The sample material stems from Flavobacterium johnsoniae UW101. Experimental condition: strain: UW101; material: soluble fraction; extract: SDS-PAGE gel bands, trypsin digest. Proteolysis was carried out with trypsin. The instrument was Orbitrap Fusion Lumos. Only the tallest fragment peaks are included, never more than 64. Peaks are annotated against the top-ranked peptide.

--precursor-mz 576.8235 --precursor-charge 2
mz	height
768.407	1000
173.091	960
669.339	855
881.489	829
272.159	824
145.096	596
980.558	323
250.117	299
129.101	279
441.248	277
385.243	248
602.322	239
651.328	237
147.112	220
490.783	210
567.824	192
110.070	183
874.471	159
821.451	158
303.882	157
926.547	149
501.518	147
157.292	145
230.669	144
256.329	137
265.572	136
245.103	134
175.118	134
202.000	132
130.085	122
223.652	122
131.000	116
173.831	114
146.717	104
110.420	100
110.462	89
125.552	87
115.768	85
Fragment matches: {"147.112": "y1 +K", "669.339": "y5", "768.407": "y6 +V", "881.489": "y7 +L", "441.248": "y7++", "980.558": "y8 +V", "490.783": "y8++", "173.091": "b2 +TA", "272.159": "b3 +V", "385.243": "b4 +L", "129.101": "y1-H2O", "130.085": "y1-NH3", "651.328": "y5-H2O", "145.096": "a2", "567.824": "p-H2O++", "110.070": "imm(H)"}
ID: TAVLVDRNHK
Estimated probability: 99%
Other possibilities: nothing close
Chemical formula: C49H85N17O15 | Theoretical neutral mass: 1151.6411 Da | Precursor mass error: -7.5 ppm | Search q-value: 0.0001 | Species: Flavobacterium johnsoniae